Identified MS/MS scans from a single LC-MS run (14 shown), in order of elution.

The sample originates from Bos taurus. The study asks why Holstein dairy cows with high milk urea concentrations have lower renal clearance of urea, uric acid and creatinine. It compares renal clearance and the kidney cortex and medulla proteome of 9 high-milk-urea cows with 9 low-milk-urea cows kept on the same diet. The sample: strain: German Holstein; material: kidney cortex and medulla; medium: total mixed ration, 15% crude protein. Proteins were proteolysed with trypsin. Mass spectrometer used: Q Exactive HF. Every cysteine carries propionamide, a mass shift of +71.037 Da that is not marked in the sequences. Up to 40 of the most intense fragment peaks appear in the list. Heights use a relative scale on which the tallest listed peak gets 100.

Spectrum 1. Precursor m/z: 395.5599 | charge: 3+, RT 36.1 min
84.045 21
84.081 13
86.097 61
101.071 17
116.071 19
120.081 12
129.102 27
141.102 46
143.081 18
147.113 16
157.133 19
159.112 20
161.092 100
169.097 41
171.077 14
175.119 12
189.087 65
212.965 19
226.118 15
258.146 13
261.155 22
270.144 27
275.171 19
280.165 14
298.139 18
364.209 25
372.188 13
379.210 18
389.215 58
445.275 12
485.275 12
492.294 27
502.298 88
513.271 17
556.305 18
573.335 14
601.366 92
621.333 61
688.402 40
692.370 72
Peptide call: LAEQAVQAINK - strong, 90%
Mass error: +1.5 ppm
Matched intensity: 22%
Order not shown by the fragments: L1-A5, A8-I9
Annotation:
147.113 y1 +K
261.155 y2 +N
445.275 y4 +AI
573.335 y5 +Q
513.271 b5
129.102 y1-H2O
556.305 y5-NH3
157.133 a2
485.275 a5
84.045 immonium E-H2O
84.081 immonium K-NH3
86.097 immonium L/I
101.071 immonium Q

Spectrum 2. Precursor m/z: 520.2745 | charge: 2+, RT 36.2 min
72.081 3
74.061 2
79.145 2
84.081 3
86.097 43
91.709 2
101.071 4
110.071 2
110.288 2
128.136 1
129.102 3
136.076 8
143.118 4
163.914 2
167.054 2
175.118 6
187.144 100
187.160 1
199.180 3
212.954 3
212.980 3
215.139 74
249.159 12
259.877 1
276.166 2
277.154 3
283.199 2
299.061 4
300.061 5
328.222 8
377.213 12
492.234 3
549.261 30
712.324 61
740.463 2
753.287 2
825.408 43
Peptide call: TLIYGDTTR - very strong, 99%
Mass error: -0.1 ppm
Matched intensity: 87%
Order not shown by the fragments: T1-L2, G5-D6
Annotation:
175.118 y1 +R
276.166 y2 +T
377.213 y3 +T
549.261 y5 +GD
712.324 y6 +Y
825.408 y7 +I
215.139 b2 +TL
328.222 b3 +I
74.061 a1
187.144 a2
249.159 int IY-CO
277.154 int IY
86.097 immonium L/I
136.076 immonium Y

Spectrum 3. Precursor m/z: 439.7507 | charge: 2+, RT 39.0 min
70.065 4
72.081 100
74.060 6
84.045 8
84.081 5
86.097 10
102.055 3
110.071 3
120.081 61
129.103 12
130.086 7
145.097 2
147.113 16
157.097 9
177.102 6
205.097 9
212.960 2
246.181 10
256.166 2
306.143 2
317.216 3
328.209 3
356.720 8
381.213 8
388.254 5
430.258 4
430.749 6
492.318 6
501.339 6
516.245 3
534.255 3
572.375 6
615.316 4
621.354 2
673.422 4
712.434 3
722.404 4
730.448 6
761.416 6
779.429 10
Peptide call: VGTEFVVK - very strong, 99%
Mass error: -4.6 ppm
Matched intensity: 76%
Order not shown by the fragments: none
Annotation:
147.113 y1 +K
246.181 y2 +V
492.318 y4 +FV
621.354 y5 +E
722.404 y6 +T
779.429 y7 +G
157.097 b2 +VG
534.255 b5 +TEF
130.086 y1-NH3
761.416 y7-H2O
381.213 y7-H2O 2+
516.245 b5-H2O
615.316 b6-H2O
129.103 a2
430.749 precursor-H2O 2+
72.081 immonium V
74.060 immonium T
84.045 immonium E-H2O
84.081 immonium K-NH3
102.055 immonium E
120.081 immonium F

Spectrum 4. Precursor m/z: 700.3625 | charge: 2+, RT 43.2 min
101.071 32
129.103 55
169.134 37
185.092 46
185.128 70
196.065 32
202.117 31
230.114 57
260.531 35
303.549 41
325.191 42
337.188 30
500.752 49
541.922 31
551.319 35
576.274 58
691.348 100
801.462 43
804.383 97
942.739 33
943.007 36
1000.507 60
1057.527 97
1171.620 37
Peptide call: QTLGPVIDSGGEAR - strong, 90%
Mass error: +0.1 ppm
Matched intensity: 44%
Order not shown by the fragments: Q1-T2, P5-V6, I7-D8, S9-R14
Annotation:
576.274 y6
804.383 y8 +ID
1000.507 y10 +PV
500.752 y10 2+
1057.527 y11 +G
230.114 b2 +QT
325.191 b3-H2O
101.071 a1
202.117 a2

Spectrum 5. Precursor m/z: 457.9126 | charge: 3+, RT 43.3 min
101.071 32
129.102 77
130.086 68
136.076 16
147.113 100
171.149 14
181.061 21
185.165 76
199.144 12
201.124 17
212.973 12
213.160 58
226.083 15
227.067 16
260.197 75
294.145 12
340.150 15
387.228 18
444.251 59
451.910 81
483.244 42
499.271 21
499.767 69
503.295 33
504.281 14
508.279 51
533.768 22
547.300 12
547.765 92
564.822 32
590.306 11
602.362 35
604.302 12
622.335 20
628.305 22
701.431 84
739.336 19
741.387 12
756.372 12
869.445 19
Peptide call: QDLQNLRDEIK - very strong, 99%
Mass error: +0.4 ppm
Matched intensity: 63%
Order not shown by the fragments: L6-E9
Annotation:
147.113 y1 +K
260.197 y2 +I
387.228 y6 2+
444.251 y7 2+ +N
508.279 y8 2+ +Q
564.822 y9 2+ +L
622.335 y10 2+ +D
129.102 y1-H2O
130.086 y1-NH3
499.271 y8-H2O 2+
499.767 y8-NH3 2+
226.083 b2-H2O
227.067 b2-NH3
340.150 b3-NH3
483.244 b8-H2O 2+
547.765 b9-H2O 2+
604.302 b10-H2O 2+
101.071 a1
451.910 precursor-H2O 3+

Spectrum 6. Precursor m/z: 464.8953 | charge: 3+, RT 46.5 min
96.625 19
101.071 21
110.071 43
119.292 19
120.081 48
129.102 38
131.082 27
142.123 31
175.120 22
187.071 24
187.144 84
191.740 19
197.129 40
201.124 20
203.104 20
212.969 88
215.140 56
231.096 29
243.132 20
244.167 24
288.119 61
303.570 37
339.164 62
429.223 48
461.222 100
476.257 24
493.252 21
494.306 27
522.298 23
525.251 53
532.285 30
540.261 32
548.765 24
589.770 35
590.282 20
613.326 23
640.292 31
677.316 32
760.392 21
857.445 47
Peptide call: ITEGAPFHAFM[Oxidation]R - very strong, 99%
Mass error: -1.1 ppm
Matched intensity: 61%
Order not shown by the fragments: G4-A5, P6-F7, A9-M11
Annotation:
175.120 y1 +R
540.261 y4 +AFM[Oxidation]
677.316 y5 +H
339.164 y5 2+
461.222 y7 2+ +PF
525.251 y9 2+ +GA
589.770 y10 2+ +E
640.292 y11 2+ +T
215.140 b2 +IT
476.257 y4-CH4SO
760.392 y6-CH4SO
429.223 y7-CH4SO 2+
493.252 y9-CH4SO 2+
197.129 b2-H2O
187.144 a2
187.071 int EG
203.104 int TE-CO
231.096 int TE
288.119 int TEG
110.071 immonium H
120.081 immonium F

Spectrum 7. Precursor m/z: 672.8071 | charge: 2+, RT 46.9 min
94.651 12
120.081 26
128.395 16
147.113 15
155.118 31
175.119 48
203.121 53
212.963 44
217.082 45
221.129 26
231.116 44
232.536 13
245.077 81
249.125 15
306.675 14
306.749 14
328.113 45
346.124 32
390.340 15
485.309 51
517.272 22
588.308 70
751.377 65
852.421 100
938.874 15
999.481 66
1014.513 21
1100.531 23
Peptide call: DETFTYAQVDR - very strong, 99%
Mass error: +0.2 ppm
Matched intensity: 65%
Order not shown by the fragments: D1-E2, Q8-D10
Annotation:
175.119 y1 +R
517.272 y4 +QVD
588.308 y5 +A
751.377 y6 +Y
852.421 y7 +T
999.481 y8 +F
1100.531 y9 +T
245.077 b2 +DE
346.124 b3 +T
328.113 b3-H2O
217.082 a2
221.129 int TF-CO
249.125 int TF
120.081 immonium F

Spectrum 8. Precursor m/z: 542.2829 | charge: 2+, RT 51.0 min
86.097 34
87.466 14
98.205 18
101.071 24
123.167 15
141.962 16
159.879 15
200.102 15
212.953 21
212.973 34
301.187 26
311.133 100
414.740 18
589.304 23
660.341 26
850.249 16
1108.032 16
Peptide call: [Gln->pyro-Glu]-QAQLAQWQK - strong, 90%
Mass error: +0.3 ppm
Matched intensity: 51%
Order not shown by the fragments: Q1-Q3, Q6-K9
Annotation:
589.304 y4
660.341 y5 +A
311.133 b3 +[Gln->pyro-Glu]-QAQ
200.102 int AQ
86.097 immonium L/I
101.071 immonium Q

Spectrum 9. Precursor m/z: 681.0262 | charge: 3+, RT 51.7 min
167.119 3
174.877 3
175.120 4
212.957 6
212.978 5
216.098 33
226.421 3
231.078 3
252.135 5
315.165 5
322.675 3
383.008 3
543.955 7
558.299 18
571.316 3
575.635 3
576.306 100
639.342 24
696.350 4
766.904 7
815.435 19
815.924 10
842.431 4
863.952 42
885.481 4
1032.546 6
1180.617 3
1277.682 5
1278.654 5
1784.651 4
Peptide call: SQVPPGPTPPLQFHPQGTR - very strong, 99%
Mass error: +1.3 ppm
Matched intensity: 78%
Order not shown by the fragments: S1-Q2, G6-T8, P10-Q12, F13-H14, P15-T18
Annotation:
175.120 y1 +R
558.299 y5
842.431 y7 +FH
1180.617 y10 +PLQ
1277.682 y11 +P
639.342 y11 2+
766.904 y14 2+ +GPT
815.435 y15 2+ +P
863.952 y16 2+ +P
576.306 y16 3+
216.098 b2 +SQ
315.165 b3 +V
252.135 int PPG

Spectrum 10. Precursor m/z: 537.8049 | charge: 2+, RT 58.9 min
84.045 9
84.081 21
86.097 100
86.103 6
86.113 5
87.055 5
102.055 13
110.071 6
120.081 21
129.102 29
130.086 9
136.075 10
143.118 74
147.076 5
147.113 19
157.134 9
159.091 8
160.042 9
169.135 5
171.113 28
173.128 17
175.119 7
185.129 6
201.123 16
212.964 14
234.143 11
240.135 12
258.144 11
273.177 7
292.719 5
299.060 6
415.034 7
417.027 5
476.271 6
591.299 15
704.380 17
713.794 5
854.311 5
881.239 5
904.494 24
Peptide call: AVSLIDLESK - very strong, 99%
Mass error: -1.5 ppm
Matched intensity: 73%
Order not shown by the fragments: A1-V2, L7-E8
Annotation:
147.113 y1 +K
234.143 y2 +S
476.271 y4 +LE
591.299 y5 +D
704.380 y6 +I
904.494 y8 +SL
171.113 b2 +AV
258.144 b3 +S
129.102 y1-H2O
130.086 y1-NH3
240.135 b3-H2O
143.118 a2
173.128 int SL-CO
201.123 int SL
84.045 immonium E-H2O
84.081 immonium K-NH3
86.097 immonium L/I
102.055 immonium E

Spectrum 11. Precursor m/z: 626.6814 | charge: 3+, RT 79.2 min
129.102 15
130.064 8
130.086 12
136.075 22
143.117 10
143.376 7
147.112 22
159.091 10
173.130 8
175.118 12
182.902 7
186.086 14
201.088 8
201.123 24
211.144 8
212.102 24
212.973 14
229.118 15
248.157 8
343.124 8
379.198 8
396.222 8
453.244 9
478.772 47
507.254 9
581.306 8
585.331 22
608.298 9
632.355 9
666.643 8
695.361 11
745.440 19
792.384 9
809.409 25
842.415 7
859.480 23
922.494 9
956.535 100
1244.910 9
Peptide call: VEQGPLANLPNLDSVALK - strong, 90%
Mass error: -1.8 ppm
Matched intensity: 65%
Order not shown by the fragments: V1-E2, Q3-A7, D13-L17
Annotation:
147.112 y1 +K
632.355 y6
745.440 y7 +L
859.480 y8 +N
956.535 y9 +P
478.772 y9 2+
229.118 b2 +VE
695.361 b7
809.409 b8 +N
922.494 b9 +L
129.102 y1-H2O
130.086 y1-NH3
792.384 b8-NH3
201.123 a2
186.086 int QG
211.144 int PL
212.102 int PN
396.222 int QGPL

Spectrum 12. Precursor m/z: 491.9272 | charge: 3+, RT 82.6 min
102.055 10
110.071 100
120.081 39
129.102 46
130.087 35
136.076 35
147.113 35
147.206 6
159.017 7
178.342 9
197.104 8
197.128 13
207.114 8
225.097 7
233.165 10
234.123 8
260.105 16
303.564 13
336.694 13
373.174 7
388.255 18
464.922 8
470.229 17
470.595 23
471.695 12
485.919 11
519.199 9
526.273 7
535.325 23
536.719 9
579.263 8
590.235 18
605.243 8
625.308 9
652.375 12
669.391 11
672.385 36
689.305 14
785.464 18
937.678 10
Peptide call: HSFM[Oxidation]AVIHFAGLK - very strong, 99%
Mass error: -0.0 ppm
Matched intensity: 70%
Order not shown by the fragments: H1-S2, F3-M4, A10-L12
Annotation:
147.113 y1 +K
388.255 y4 +AGL
535.325 y5 +F
672.385 y6 +H
336.694 y6 2+
785.464 y7 +I
225.097 b2 +HS
519.199 b4 +FM[Oxidation]
260.105 b4 2+
590.235 b5 +A
689.305 b6 +V
470.229 b8 2+ +IH
129.102 y1-H2O
130.087 y1-NH3
625.308 b6-CH4SO
197.104 a2
470.595 precursor-CH4SO 3+
485.919 precursor-H2O 3+
110.071 immonium H
120.081 immonium F

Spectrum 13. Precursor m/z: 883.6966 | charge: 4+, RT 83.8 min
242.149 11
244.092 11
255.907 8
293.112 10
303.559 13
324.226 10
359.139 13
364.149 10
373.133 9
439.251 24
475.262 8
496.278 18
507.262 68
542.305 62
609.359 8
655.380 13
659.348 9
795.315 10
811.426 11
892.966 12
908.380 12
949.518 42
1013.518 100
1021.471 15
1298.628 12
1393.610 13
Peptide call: YEASTNELINEELGIAYPIIDGIPNM[Oxidation]IPQAAR - strong, 90%
Mass error: -0.9 ppm
Matched intensity: 92%
Order not shown by the fragments: Y1-E2, S4-E7, N10-E12, L13-A16, P18-I20, D21-I23, P24-M26, P28-R32
Annotation:
542.305 y5
655.380 y6 +I
1013.518 y9 +PNM[Oxidation]
507.262 y9 2+
1298.628 y12 +DGI
811.426 y15 2+ +PII
892.966 y16 2+ +Y
293.112 b2 +YE
364.149 b3 +A
795.315 b7
1021.471 b9 +LI
1393.610 b12 +NEE
949.518 y9-CH4SO
475.262 y9-CH4SO 2+
242.149 int GIA
244.092 int NE
324.226 int PII
359.139 int PNM[Oxidation]
373.133 int NEE
439.251 int PIID
496.278 int PIIDG
609.359 int PIIDGI

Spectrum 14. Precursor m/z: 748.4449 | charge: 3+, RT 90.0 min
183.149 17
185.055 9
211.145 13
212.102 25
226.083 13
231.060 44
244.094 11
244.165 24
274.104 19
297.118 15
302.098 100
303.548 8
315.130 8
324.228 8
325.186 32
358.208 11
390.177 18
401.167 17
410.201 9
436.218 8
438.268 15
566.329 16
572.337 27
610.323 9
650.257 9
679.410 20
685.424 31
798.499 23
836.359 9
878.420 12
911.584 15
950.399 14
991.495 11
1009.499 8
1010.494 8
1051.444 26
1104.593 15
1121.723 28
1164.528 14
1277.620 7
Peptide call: ENALMSLHILPLLLLTLNPK - very strong, 99%
Mass error: +0.3 ppm
Matched intensity: 44%
Order not shown by the fragments: E1-N2, L4-I9, T16-L17, P19-K20
Annotation:
244.165 y2 +PK
358.208 y3 +N
572.337 y5 +TL
685.424 y6 +L
798.499 y7 +L
911.584 y8 +L
1121.723 y10 +PL
244.094 b2 +EN
315.130 b3 +A
1009.499 b9
610.323 b11 2+ +LP
226.083 b2-H2O
297.118 b3-H2O
410.201 b4-H2O
878.420 b8-H2O
991.495 b9-H2O
1104.593 b10-H2O
324.228 int ILP
325.186 int LNP
1010.494 b9 iso1